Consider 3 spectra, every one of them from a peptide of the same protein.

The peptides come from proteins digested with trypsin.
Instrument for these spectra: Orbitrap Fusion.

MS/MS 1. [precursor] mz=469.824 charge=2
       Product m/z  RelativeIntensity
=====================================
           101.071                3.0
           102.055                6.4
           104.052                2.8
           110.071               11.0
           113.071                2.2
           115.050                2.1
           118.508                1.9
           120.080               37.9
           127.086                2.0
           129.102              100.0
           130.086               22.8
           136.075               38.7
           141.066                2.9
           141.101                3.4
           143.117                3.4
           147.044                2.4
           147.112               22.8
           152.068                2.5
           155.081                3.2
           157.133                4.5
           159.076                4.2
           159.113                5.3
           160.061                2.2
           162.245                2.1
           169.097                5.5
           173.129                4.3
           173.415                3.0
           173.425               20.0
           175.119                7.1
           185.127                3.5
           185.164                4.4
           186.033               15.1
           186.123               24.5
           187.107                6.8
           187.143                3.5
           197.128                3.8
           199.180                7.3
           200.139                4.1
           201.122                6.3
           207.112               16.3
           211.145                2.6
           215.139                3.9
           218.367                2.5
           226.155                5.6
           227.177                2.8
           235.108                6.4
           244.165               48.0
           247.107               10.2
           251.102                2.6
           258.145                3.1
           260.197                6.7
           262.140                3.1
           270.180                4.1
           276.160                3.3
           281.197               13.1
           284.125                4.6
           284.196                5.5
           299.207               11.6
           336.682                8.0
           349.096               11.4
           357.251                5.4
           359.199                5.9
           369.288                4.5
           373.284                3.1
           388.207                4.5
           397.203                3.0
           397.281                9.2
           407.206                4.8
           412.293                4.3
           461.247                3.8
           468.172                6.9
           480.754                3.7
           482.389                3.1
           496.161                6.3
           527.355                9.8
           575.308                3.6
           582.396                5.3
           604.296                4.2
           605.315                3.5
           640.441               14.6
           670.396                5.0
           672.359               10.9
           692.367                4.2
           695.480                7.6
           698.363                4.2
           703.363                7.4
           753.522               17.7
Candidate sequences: {"GKLLGIIPK": "high"}
Fragment annotation: 147.112 (y1) | 244.165 (y2) | 357.251 (y3) | 527.355 (y5) | 640.441 (y6) | 753.522 (y7) | 186.123 (b2) | 299.207 (b3) | 412.293 (b4) | 582.396 (b6) | 695.480 (b7) | 129.102 (y1-H2O) | 130.086 (y1-NH3) | 169.097 (b2-NH3) | 281.197 (b3-H2O) | 226.155 (b5-H2O^2+) | 284.196 (int LLG) | 397.281 (int LLGI)

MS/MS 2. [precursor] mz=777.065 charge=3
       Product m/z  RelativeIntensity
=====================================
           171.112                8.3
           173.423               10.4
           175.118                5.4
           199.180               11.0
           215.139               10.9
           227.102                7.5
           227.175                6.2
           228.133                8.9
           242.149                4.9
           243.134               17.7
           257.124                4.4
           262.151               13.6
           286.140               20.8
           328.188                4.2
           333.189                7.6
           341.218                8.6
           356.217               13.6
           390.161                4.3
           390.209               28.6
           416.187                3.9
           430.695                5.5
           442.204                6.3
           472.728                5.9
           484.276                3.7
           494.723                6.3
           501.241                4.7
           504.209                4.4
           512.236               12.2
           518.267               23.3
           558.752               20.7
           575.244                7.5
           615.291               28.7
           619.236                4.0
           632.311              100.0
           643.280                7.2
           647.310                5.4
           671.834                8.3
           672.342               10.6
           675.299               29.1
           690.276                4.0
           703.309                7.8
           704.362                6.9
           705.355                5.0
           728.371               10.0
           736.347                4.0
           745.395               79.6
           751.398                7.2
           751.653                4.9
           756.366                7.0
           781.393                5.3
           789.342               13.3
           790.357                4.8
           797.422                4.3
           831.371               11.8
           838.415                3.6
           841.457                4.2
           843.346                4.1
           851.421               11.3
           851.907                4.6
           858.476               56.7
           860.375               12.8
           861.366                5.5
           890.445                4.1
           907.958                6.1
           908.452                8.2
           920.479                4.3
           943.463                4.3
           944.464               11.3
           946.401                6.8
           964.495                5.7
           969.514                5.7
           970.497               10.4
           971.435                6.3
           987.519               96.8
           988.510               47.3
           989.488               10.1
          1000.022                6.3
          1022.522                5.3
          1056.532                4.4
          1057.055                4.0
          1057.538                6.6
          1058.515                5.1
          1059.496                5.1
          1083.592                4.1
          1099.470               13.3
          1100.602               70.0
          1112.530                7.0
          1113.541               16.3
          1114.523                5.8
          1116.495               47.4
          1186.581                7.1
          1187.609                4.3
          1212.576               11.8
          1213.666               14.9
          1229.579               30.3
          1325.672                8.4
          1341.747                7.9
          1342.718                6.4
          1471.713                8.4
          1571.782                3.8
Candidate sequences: {"VADPEYNAQQIIELINQGASR": "high"}
Fragment annotation: 175.118 (y1) | 262.151 (y2) | 333.189 (y3) | 390.209 (y4) | 518.267 (y5) | 632.311 (y6) | 745.395 (y7) | 858.476 (y8) | 987.519 (y9) | 1100.602 (y10) | 1341.747 (y12) | 1022.522 (y18^2+) | 171.112 (b2) | 286.140 (b3) | 512.236 (b5) | 675.299 (b6) | 789.342 (b7) | 860.375 (b8) | 1116.495 (b10) | 1229.579 (b11) | 1471.713 (b13) | 501.241 (y5-NH3) | 615.291 (y6-NH3) | 728.371 (y7-NH3) | 841.457 (y8-NH3) | 969.514 (y9-H2O) | 970.497 (y9-NH3) | 843.346 (b8-NH3) | 1099.470 (b10-NH3) | 199.180 (int II-CO) | 215.139 (int IE-CO) | 227.102 (int PE) | 227.175 (int II) | 228.133 (int IN) | 242.149 (int QI) | 243.134 (int IE) | 257.124 (int QQ) | 341.218 (int LIN) | 356.217 (int IIE) | 442.204 (int NAQQ) | 484.276 (int QIIE) | 504.209 (int PEYN) | 575.244 (int PEYNA) | 703.309 (int PEYNAQ)

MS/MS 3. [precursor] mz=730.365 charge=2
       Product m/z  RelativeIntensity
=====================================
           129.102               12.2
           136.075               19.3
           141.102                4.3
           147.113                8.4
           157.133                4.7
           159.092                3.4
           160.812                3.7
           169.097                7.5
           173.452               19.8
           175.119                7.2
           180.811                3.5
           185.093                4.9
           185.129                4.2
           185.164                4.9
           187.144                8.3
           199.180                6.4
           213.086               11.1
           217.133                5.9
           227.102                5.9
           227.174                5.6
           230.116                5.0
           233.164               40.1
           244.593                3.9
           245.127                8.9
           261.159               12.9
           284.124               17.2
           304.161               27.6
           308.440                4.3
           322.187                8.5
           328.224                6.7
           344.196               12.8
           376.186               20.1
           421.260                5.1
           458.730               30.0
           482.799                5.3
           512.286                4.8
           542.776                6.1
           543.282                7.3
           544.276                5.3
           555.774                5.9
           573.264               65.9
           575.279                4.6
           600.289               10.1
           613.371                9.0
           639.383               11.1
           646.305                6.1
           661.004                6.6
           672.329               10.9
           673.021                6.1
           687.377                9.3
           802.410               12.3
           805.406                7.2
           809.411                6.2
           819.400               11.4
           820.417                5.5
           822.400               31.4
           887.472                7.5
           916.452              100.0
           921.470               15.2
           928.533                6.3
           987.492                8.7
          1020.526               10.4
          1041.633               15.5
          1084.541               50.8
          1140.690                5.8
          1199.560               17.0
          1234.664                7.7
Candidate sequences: {"FIDPAPFVPGDER": "high"}
Fragment annotation: 175.119 (y1) | 304.161 (y2) | 573.264 (y5) | 672.329 (y6) | 819.400 (y7) | 916.452 (y8) | 458.730 (y8^2+) | 987.492 (y9) | 1084.541 (y10) | 542.776 (y10^2+) | 1199.560 (y11) | 600.289 (y11^2+) | 261.159 (b2) | 376.186 (b3) | 544.276 (b5) | 887.472 (b8) | 233.164 (a2) | 141.102 (int PA-CO) | 169.097 (int PA) | 185.093 (int DP-CO) | 213.086 (int DP) | 217.133 (int PF-CO) | 245.127 (int PF) | 284.124 (int DPA) | 344.196 (int PFV) | 512.286 (int PAPFV) | 543.282 (y10^2+ isotope)

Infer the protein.
Glutamine-dependent NAD(+) synthetase (nadE, A0ABV1DAI2, Enterocloster hominis).

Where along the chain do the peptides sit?
VADPEYNAQQIIELINQGASR (17-37), GKLLGIIPK (107-115), FIDPAPFVPGDER (328-340).

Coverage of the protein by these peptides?
43 of 659 residues; coverage 7%.